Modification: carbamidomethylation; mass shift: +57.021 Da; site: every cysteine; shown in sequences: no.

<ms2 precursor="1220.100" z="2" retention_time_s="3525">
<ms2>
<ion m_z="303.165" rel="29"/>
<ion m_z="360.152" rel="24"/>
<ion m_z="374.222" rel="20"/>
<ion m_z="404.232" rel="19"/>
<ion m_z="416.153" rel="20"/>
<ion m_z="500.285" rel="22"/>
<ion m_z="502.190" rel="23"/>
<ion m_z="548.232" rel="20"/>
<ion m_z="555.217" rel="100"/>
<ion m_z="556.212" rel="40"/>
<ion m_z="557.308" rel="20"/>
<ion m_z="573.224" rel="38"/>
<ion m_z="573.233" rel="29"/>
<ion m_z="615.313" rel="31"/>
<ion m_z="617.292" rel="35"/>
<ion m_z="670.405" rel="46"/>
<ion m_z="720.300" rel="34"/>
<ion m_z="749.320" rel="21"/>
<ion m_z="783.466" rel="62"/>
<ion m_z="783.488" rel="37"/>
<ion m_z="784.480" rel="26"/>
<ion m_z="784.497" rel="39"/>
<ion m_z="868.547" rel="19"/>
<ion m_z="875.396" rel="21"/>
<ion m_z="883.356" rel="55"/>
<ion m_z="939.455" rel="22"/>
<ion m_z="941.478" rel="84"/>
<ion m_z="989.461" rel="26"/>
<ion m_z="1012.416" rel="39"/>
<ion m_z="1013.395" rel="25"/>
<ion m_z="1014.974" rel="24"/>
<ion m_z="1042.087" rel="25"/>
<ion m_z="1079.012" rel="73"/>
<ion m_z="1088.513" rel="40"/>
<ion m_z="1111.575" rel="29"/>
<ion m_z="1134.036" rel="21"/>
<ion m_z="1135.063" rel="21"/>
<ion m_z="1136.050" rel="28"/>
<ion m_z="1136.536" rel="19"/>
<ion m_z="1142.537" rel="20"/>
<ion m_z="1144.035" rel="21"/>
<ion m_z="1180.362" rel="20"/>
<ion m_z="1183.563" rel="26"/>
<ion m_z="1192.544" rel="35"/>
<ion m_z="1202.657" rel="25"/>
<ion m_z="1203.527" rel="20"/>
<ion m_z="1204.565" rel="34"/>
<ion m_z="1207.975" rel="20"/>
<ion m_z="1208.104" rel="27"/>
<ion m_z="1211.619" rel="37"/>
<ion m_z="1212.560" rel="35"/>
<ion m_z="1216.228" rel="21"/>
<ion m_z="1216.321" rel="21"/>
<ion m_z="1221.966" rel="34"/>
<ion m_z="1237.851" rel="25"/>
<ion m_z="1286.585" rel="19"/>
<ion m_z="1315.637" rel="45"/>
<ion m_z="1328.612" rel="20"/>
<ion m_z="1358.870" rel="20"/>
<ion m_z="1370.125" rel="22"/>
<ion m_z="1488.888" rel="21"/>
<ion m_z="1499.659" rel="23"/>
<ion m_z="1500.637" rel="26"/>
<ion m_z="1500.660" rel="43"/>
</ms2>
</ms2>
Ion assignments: 749.32 -> y7, 1135.06 -> y22 2+, 670.41 -> b7, 783.47 -> b8
Sequence: IGIPFAAITTDSGMTTLNSPCSGK (uncertain, 60%)
Precursor neutral mass: 2438.185 Da

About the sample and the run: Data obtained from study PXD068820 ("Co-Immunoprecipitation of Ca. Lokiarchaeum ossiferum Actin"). The material is from Candidatus Lokiarchaeum ossiferum. Sample details: material: formaldehyde-crosslinked cell lysate; treatment: anti-Lokiactin antibody pull-down; extract: immunoprecipitation, on-bead digest. Proteolytic enzyme: trypsin. The instrument was timsTOF HT.